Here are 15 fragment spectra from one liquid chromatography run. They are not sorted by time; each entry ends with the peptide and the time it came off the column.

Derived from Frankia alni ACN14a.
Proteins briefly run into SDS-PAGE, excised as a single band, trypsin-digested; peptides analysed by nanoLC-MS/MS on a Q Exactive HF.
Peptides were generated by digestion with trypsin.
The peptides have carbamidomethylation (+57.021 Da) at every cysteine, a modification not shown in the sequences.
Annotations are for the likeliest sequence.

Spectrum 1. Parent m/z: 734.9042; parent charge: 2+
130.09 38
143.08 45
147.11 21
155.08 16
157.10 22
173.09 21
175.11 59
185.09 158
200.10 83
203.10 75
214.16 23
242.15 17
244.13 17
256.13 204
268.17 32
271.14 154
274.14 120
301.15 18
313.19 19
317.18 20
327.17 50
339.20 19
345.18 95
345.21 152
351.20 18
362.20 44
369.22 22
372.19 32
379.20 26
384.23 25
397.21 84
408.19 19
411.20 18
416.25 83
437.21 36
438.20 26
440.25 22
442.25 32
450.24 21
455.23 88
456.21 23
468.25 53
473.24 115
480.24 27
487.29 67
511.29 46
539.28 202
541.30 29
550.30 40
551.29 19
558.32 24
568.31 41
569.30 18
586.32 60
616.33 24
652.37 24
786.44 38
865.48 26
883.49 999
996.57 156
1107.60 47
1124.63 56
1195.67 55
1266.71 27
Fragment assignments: y_1 +K = 147.11, y_3 +PT = 345.21, y_4 +A = 416.25, y_5 +A = 487.29, y_6 +E = 616.33, y_8 +GL = 786.44, y_9 +P = 883.49, y_9²⁺ = 442.25, y_10 +I = 996.57, y_11 +Q = 1124.63, y_12 +A = 1195.67, y_13 +A = 1266.71, b_2 +TT = 203.10, b_3 +A = 274.14, b_4 +A = 345.18, b_5 +Q = 473.24, b_6 +I = 586.32, y_1-NH3 = 130.09, y_9-H2O = 865.48, y_11-NH3 = 1107.60, b_2-H2O = 185.09, b_3-H2O = 256.13, b_4-H2O = 327.17, b_5-H2O = 455.23, b_5-NH3 = 456.21, b_6-H2O = 568.31, a_2 = 175.11, a_4 = 317.18, a_6 = 558.32, int AA = 143.08, int PG = 155.08, int TA = 173.09, int AQ = 200.10, int QI-CO = 214.16, int QI = 242.15, int TAA = 244.13, int IPG = 268.17, int AAQ = 271.14, int AQI = 313.19, int QIP = 339.20, int TAAQ = 372.19, int PGLE = 397.21, int PGLEA = 468.25, int PGLEAA = 539.28
Best match: TTAAQIPGLEAAPTK (confident, 99%)
RT (min): 39.8

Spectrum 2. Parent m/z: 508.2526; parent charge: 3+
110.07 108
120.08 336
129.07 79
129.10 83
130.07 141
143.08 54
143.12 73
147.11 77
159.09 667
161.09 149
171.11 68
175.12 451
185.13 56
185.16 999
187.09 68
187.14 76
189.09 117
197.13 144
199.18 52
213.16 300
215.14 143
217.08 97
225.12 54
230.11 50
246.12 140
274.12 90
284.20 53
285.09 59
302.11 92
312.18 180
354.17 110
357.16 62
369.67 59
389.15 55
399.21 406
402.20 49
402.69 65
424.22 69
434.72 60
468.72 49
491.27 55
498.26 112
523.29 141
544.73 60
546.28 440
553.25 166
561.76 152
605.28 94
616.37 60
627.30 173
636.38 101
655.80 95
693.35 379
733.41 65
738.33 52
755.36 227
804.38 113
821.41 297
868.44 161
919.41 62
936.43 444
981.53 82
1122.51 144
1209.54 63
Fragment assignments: y_1 +R = 175.12, y_2 +H = 312.18, y_3 +S = 399.21, y_4 +F = 546.28, y_5 +F = 693.35, y_6 +Q = 821.41, y_7 +D = 936.43, y_7²⁺ = 468.72, y_8 +W = 1122.51, y_8²⁺ = 561.76, y_9 +S = 1209.54, y_9²⁺ = 605.28, y_10²⁺ +T = 655.80, b_2 +VL = 213.16, y_6-NH3 = 804.38, y_6-H2O²⁺ = 402.20, y_6-NH3²⁺ = 402.69, y_7-NH3 = 919.41, y_8-NH3²⁺ = 553.25, a_2 = 185.16, int TS-CO = 161.09, int LT-CO = 187.14, int TS = 189.09, int LT-H2O = 197.13, int LT = 215.14, int SW-CO = 246.12, int SW = 274.12, int WD = 302.11, int SWD = 389.15, imm(H) = 110.07, imm(F) = 120.08, imm(W) = 159.09
Best match: VLTSWDQFFSHR (confident, 99%)
Probably co-isolated: QELAVLLQEWHR (3+, m/z 507.94): y_3 = 498.26, y_4 = 627.30, y_5 = 755.36, y_6 = 868.44, y_7 = 981.53
RT (min): 53.4

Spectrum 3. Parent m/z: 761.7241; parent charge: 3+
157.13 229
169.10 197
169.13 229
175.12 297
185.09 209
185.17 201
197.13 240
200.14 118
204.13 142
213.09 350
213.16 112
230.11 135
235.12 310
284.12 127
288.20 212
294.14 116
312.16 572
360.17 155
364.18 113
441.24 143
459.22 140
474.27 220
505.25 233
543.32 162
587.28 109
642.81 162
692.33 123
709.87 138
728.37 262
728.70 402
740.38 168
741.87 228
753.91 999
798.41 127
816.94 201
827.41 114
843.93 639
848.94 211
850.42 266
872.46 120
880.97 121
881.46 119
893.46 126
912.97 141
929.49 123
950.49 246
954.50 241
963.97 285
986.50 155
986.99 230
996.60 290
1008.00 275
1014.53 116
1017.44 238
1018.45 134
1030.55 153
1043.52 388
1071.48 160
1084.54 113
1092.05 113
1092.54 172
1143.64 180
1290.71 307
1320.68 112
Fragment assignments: y_2 +GK = 204.13, y_5 +GPM[Oxidation] = 505.25, y_10 = 1071.48, y_12²⁺ +GR = 642.81, y_13²⁺ +V = 692.33, y_14²⁺ +V = 741.87, y_15²⁺ +I = 798.41, y_16²⁺ +T = 848.94, y_17²⁺ +Q = 912.97, y_18²⁺ +F = 986.50, b_2 +DP = 213.09, b_3 +V = 312.16, b_4 +F = 459.22, b_5 +Q = 587.28, y_5-CH4SO = 441.24, y_14-CH4SO²⁺ = 709.87, y_16-CH4SO²⁺ = 816.94, y_18-CH4SO²⁺ = 954.50, b_3-H2O = 294.14, a_2 = 185.09, parent-CH4SO³⁺ = 740.38, y_18²⁺+i = 986.99
Best match: DPVFQTIVVGRPPQEDGPM[Oxidation]GK (probable, 90%)
RT (min): 46.3

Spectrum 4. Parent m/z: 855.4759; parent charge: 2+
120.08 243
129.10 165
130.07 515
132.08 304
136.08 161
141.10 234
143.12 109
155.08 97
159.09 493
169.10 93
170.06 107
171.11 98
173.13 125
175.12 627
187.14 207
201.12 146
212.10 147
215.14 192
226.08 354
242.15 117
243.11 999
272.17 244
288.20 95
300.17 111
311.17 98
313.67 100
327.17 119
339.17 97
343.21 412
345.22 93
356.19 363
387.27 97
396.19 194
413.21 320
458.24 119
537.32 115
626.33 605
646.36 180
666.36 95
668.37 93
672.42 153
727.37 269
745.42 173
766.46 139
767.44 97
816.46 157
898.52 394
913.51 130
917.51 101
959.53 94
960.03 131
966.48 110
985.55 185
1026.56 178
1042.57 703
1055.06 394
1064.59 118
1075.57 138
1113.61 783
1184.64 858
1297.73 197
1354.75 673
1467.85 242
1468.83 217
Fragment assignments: y_1 +R = 175.12, y_2 +L = 288.20, y_3 +V = 387.27, y_5 +WV = 672.42, y_7 +PE = 898.52, y_8 +S = 985.55, y_9 +G = 1042.57, y_10 +A = 1113.61, y_11 +A = 1184.64, y_12 +L = 1297.73, y_13 +G = 1354.75, y_14 +L = 1467.85, b_2 +NQ = 243.11, b_3 +L = 356.19, b_4 +G = 413.21, b_7 +LAA = 668.37, b_2-NH3 = 226.08, b_3-NH3 = 339.17, b_4-NH3 = 396.19, int LG-CO = 143.12, int LG = 171.11, int QL = 242.15, imm(W) = 159.09
Best match: NQLGLAAGSPEWVVLR (probable, 90%)
RT (min): 55.5

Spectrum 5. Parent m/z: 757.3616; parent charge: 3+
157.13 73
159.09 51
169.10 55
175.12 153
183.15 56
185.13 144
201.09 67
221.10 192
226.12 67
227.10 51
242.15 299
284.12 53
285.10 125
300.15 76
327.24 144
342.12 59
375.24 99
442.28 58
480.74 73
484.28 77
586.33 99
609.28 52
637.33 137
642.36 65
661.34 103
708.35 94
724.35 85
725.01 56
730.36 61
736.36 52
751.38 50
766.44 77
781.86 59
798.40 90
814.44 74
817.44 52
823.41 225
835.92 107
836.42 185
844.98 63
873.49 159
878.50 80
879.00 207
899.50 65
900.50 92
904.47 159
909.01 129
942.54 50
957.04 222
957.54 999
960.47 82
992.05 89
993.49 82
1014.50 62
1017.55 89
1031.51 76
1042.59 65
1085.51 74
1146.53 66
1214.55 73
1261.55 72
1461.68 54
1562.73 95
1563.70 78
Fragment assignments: y_1 +R = 175.12, y_3 +VT = 375.24, y_5 +FD = 637.33, y_6 +W = 823.41, y_7 +H = 960.47, y_7²⁺ = 480.74, y_8 +A = 1031.51, y_9 +D = 1146.53, y_10 +D = 1261.55, y_12 +SL = 1461.68, y_13 +T = 1562.73, y_13²⁺ = 781.86, y_18²⁺ = 993.49, b_2 +M[Oxidation]H = 285.10, b_3 +G = 342.12, b_6 +GPI = 609.28, b_7 +V = 708.35, b_2-CH4SO = 221.10, imm(W) = 159.09
Best match: M[Oxidation]HGGPIVTSLDDAHWFDVTR (confident, 99%)
RT (min): 51.4

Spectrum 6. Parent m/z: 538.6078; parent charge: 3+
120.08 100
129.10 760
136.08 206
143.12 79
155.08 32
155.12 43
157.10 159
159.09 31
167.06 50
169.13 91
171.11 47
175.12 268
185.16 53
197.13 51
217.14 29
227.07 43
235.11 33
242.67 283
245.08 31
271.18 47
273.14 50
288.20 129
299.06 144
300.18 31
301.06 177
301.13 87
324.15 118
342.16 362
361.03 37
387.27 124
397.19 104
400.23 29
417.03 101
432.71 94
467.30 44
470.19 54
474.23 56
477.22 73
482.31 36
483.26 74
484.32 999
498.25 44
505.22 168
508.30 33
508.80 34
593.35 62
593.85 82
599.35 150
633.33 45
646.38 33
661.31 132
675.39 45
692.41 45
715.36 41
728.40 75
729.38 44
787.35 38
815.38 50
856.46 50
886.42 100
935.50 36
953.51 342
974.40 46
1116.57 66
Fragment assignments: y_1 +R = 175.12, y_2 +L = 288.20, y_3 +V = 387.27, y_4 +P = 484.32, y_4²⁺ = 242.67, y_5 +D = 599.35, y_5²⁺ = 300.18, y_6 +E = 728.40, y_8 +GA = 856.46, y_9 +P = 953.51, y_10 +Y = 1116.57, b_2 +GV = 157.10, b_5 +GFH = 498.25, b_6 +Y = 661.31, b_8 +PG = 815.38, b_9 +A = 886.42, y_2-NH3 = 271.18, y_4-NH3 = 467.30, y_9-H2O = 935.50, a_2 = 129.10, int PG = 155.08, int PV-CO = 169.13, int PV = 197.13, int ED-H2O = 227.07, int ED = 245.08, int HY-CO = 273.14, int HY = 301.13, int GFH = 342.16, int PGAED = 470.19, int GFHY = 505.22, imm(F) = 120.08, imm(Y) = 136.08
Best match: GVGFHYPGAEDPVLR (confident, 99%)
RT (min): 41.5

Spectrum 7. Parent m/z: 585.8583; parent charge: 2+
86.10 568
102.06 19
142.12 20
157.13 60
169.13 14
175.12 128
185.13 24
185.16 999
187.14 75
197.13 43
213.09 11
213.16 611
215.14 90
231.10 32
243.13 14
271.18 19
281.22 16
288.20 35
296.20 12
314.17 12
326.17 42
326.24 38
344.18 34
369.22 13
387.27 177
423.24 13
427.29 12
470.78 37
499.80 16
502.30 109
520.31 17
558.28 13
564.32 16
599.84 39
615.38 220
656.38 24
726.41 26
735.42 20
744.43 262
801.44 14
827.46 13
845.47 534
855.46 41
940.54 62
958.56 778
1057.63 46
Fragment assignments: y_1 +R = 175.12, y_2 +L = 288.20, y_3 +V = 387.27, y_4 +D = 502.30, y_5 +L = 615.38, y_6 +E = 744.43, y_7 +T = 845.47, y_7²⁺ = 423.24, y_8 +L = 958.56, y_9 +V = 1057.63, b_2 +LV = 213.16, b_3 +L = 326.24, b_4 +T = 427.29, y_2-NH3 = 271.18, y_6-H2O = 726.41, y_7-H2O = 827.46, y_8-H2O = 940.54, y_8-H2O²⁺ = 470.78, y_9-H2O²⁺ = 520.31, a_2 = 185.16, int LT-CO = 187.14, int LT-H2O = 197.13, int TE-H2O = 213.09, int LT = 215.14, int TE = 231.10, int EL = 243.13, int LTE-H2O = 326.17, int LTE = 344.18, imm(L/I) = 86.10, imm(E) = 102.06
Best match: LVLTELDVLR (confident, 99%)
RT (min): 55.9

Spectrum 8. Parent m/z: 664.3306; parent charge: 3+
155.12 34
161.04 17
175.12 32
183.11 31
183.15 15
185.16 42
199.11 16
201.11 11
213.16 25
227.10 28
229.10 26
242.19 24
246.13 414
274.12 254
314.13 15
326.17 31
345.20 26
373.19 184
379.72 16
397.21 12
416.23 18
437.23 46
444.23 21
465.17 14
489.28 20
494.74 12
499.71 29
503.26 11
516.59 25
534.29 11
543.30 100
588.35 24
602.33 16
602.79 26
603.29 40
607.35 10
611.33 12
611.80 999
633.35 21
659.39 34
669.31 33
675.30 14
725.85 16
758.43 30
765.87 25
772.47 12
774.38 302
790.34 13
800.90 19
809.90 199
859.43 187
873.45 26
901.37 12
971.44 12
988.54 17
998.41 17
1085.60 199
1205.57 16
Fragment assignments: y_1 +R = 175.12, y_4 +PSG = 416.23, y_5 +S = 503.26, y_6 +V = 602.33, y_7 +R = 758.43, y_7²⁺ = 379.72, y_8 +D = 873.45, y_8²⁺ = 437.23, y_9²⁺ +D = 494.74, y_11²⁺ +PH = 611.80, y_12²⁺ +D = 669.31, y_13²⁺ +I = 725.85, y_14²⁺ +P = 774.38, y_15²⁺ +A = 809.90, y_16²⁺ +V = 859.43, b_2 +CL = 274.12, b_3 +V = 373.19, b_4 +A = 444.23, y_11-NH3 = 1205.57, y_11-H2O²⁺ = 602.79, y_11-NH3²⁺ = 603.29, y_14-NH3²⁺ = 765.87, y_15-H2O²⁺ = 800.90, a_2 = 246.13, a_3 = 345.20, int LV-CO = 185.16, int LV = 213.16, int PID = 326.17, int APID = 397.21, int DPHD = 465.17
Best match: CLVAPIDPHDDRVSPSGR (confident, 99%)
RT (min): 32.2

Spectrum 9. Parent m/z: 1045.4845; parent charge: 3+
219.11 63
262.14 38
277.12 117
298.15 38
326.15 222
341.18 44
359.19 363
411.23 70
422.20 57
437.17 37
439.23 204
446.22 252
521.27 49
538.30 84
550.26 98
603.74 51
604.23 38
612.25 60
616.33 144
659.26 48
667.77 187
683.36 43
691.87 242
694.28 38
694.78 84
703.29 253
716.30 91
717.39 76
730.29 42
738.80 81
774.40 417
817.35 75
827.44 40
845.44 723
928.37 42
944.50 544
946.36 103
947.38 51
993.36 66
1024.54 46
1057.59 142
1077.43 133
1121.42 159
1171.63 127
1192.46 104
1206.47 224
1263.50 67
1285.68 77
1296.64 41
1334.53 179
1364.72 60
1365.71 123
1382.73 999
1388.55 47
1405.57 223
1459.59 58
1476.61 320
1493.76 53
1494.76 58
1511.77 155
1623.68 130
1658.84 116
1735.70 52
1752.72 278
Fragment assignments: y_2 +DK = 262.14, y_3 +P = 359.19, y_4 +S = 446.22, y_6 +GL = 616.33, y_8 +GT = 774.40, y_9 +A = 845.44, y_10 +V = 944.50, y_11 +L = 1057.59, y_12 +N = 1171.63, y_13 +N = 1285.68, y_14 +P = 1382.73, y_14²⁺ = 691.87, y_15 +E = 1511.77, y_16 +F = 1658.84, b_6 = 716.30, b_7 +T = 817.35, b_9 +EM = 1077.43, b_10 +E = 1206.47, b_10²⁺ = 603.74, b_11 +Q = 1334.53, b_11²⁺ = 667.77, b_12 +A = 1405.57, b_12²⁺ = 703.29, b_13 +A = 1476.61, b_13²⁺ = 738.80, b_14 +F = 1623.68, b_15 +E = 1752.72, y_3-H2O = 341.18, y_14-H2O = 1364.72, y_14-NH3 = 1365.71, y_15-H2O = 1493.76, y_15-NH3 = 1494.76, b_8-H2O = 928.37, b_11-NH3²⁺ = 659.26, b_12-NH3 = 1388.55, b_12-H2O²⁺ = 694.28, b_12-NH3²⁺ = 694.78, b_13-NH3 = 1459.59, b_13-NH3²⁺ = 730.29, b_15-NH3 = 1735.70, int AF = 219.11, int FE = 277.12, int PNN = 326.15, int PNNL = 439.23, int PNNLV = 538.30
Best match: NVSDYHTEMEQAAFEPNNLVAGTGLSPDK (confident, 99%)
RT (min): 53.1

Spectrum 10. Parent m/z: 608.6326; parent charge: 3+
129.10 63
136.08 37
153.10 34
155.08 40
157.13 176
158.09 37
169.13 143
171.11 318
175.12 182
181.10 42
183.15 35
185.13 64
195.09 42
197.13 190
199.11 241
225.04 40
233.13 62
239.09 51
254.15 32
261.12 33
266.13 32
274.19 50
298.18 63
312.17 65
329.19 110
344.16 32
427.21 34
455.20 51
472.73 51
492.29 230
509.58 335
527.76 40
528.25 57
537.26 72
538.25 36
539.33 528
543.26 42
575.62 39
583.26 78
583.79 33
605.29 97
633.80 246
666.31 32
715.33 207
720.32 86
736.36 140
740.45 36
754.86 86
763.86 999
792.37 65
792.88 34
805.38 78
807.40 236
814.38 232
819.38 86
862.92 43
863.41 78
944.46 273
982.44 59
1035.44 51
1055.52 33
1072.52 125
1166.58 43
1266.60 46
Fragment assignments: y_1 +R = 175.12, y_4 +FVA = 492.29, y_6 +ED = 736.36, y_7 +A = 807.40, y_8 +H = 944.46, y_8²⁺ = 472.73, y_9 +Q = 1072.52, y_10²⁺ +H = 605.29, y_11 +G = 1266.60, y_11²⁺ = 633.80, y_12²⁺ +Y = 715.33, y_13²⁺ +P = 763.86, y_13³⁺ = 509.58, y_14²⁺ +T = 814.38, y_14³⁺ = 543.26, b_2 +VP = 197.13, b_3 +T = 298.18, y_1-NH3 = 158.09, y_9-H2O²⁺ = 527.76, y_9-NH3²⁺ = 528.25, y_13-H2O²⁺ = 754.86, y_14-H2O²⁺ = 805.38, b_8-NH3 = 863.41, a_2 = 169.13, int VA = 171.11, int PT-H2O = 181.10, int GH = 195.09, int PT = 199.11, int PY-CO = 233.13, int PY = 261.12, int HQ = 266.13, int PYGH = 455.20, int PYGHQ = 583.26, int PYGHQH = 720.32, imm(Y) = 136.08
Best match: VPTPYGHQHAEDFVAR (confident, 99%)
RT (min): 26.3

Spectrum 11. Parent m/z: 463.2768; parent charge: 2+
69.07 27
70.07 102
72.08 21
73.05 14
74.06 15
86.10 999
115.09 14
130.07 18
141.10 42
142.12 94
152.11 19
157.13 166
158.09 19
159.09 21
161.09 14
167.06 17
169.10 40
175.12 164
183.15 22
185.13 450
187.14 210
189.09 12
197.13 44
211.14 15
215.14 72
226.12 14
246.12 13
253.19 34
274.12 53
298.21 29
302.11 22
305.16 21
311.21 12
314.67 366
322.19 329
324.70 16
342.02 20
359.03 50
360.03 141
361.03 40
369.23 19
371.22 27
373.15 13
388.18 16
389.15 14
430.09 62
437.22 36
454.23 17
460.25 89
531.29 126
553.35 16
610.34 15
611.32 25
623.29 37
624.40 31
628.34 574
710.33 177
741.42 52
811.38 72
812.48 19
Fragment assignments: y_1 +R = 175.12, y_4 +GLD = 460.25, y_5 +A = 531.29, y_6 +P = 628.34, y_6²⁺ = 314.67, y_7 +L = 741.42, y_7²⁺ = 371.22, b_2 +IA = 185.13, b_3 +L = 298.21, y_1-NH3 = 158.09, y_6-H2O = 610.34, y_6-NH3 = 611.32, a_2 = 157.13, int PA-CO = 141.10, int PA = 169.10, int LP-CO = 183.15, int LP = 211.14, int PAG = 226.12, int PAGLD = 454.23, imm(P) = 70.07, imm(L/I) = 86.10
Best match: IALPAGLDR (confident, 99%)
Probably co-isolated: ITSWDFR (2+, m/z 462.73): b_2 = 215.14, y_2 = 322.19, y_3 = 437.22, y_4 = 623.29, y_5 = 710.33, y_6 = 811.38
RT (min): 42.4

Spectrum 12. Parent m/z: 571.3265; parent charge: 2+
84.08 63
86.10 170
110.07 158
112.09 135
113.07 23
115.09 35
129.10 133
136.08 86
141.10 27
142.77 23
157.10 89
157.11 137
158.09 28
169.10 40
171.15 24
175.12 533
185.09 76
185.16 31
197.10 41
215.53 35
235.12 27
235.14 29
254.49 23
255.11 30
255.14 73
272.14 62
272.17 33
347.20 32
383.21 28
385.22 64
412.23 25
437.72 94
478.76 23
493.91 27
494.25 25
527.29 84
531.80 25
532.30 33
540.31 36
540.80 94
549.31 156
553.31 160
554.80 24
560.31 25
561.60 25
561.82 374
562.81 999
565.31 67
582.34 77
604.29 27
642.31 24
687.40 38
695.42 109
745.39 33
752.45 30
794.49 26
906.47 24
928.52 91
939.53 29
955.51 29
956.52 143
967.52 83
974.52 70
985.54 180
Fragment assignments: y_1 +R = 175.12, y_5 = 560.31, y_9 = 928.52, y_10 +G = 985.54, b_4 = 412.23, b_6 +GI = 582.34, b_7 +I = 695.42, b_8 +G = 752.45, b_10 +TN = 967.52, y_1-H2O = 157.11, y_1-NH3 = 158.09, y_2-NH3 = 272.14, b_2-NH3 = 197.10, b_6-NH3 = 565.31, a_10 = 939.53, parent-NH3²⁺ = 562.81, imm(L/I) = 86.10, imm(R-NH3) = 112.09
Best match: RGPTGIIGTNR (confident, 99%)
RT (min): 19.5

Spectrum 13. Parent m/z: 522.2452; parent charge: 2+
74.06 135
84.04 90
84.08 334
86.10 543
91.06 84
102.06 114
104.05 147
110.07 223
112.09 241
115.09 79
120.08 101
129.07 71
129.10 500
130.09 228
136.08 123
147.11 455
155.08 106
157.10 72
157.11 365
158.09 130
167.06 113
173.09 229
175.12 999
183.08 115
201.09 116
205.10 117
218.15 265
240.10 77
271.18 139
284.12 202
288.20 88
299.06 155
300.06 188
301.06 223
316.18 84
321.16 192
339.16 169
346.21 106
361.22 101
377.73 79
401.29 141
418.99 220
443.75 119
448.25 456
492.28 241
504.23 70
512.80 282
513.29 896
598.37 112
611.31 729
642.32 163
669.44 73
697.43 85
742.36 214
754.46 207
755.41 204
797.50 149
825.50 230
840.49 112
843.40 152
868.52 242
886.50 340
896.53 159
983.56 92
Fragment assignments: y_1 +R = 175.12, y_3 +SV = 361.22, y_4 +S = 448.25, y_5 +Y = 611.31, y_6 +M = 742.36, y_7 +T = 843.40, b_2 +EA = 201.09, y_1-H2O = 157.11, y_1-NH3 = 158.09, b_2-H2O = 183.08, b_3-H2O = 284.12, a_1 = 102.06, a_2 = 173.09, imm(T) = 74.06, imm(E-H2O) = 84.04, imm(M) = 104.05, imm(R-NH3) = 112.09, imm(Y) = 136.08
Best match: EATMYSSVR (confident, 99%)
Probably co-isolated: RPTASELLR (2+, m/z 521.80): y_2 = 288.20, y_3 = 401.29, b_6 = 642.32, b_7 = 755.41, y_8 = 886.50
RT (min): 23.2

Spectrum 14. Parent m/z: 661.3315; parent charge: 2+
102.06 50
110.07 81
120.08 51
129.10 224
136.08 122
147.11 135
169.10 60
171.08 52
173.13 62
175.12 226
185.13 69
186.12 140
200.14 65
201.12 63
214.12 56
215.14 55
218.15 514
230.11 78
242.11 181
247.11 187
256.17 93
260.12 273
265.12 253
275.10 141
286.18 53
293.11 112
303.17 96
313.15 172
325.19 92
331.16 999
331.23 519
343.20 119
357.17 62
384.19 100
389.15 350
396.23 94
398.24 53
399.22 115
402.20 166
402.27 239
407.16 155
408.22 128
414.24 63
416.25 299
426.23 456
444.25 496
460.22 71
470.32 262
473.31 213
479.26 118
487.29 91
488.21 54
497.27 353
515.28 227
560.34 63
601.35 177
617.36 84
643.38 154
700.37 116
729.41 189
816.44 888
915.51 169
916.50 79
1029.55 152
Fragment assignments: y_1 +R = 175.12, y_5 = 601.35, y_6 +Q = 729.41, y_7 +S = 816.44, y_8 +V = 915.51, y_9 +N = 1029.55, y_9²⁺ = 515.28, b_2 +EY = 293.11, b_3 +N = 407.16, b_2-H2O = 275.10, b_3-H2O = 389.15, b_4-H2O = 488.21, a_1 = 102.06, a_2 = 265.12, imm(Y) = 136.08
Best match: EYNVSQMPVVR (confident, 99%)
RT (min): 39.3

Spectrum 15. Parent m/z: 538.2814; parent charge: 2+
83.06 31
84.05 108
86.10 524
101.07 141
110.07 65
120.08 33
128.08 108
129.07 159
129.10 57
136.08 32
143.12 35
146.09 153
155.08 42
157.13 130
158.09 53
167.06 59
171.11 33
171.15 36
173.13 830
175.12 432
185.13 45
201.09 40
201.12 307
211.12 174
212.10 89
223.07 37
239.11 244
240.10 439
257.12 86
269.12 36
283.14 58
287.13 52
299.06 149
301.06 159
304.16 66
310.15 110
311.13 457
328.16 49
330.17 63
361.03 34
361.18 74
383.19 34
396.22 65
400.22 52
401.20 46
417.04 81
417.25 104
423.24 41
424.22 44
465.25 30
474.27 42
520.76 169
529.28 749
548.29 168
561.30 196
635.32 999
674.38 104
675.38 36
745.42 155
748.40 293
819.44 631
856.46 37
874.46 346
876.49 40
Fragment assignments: y_1 +R = 175.12, y_2 +E = 304.16, y_3 +L = 417.25, y_4 +M = 548.29, y_5 +S = 635.32, y_6 +I = 748.40, y_7 +A = 819.44, b_2 +QQ = 257.12, b_3 +A = 328.16, y_1-NH3 = 158.09, y_2-NH3 = 287.13, y_3-NH3 = 400.22, y_8-H2O²⁺ = 465.25, b_2-H2O = 239.11, b_2-NH3 = 240.10, b_3-H2O = 310.15, b_3-NH3 = 311.13, b_4-H2O = 423.24, b_4-NH3 = 424.22, a_1 = 101.07, parent-H2O²⁺ = 529.28, int AI-CO = 157.13, int IS-CO = 173.13, int AI = 185.13, int IS = 201.12, imm(E-H2O) = 84.05, imm(L/I) = 86.10
Best match: QQAISMLER (confident, 99%)
RT (min): 34.8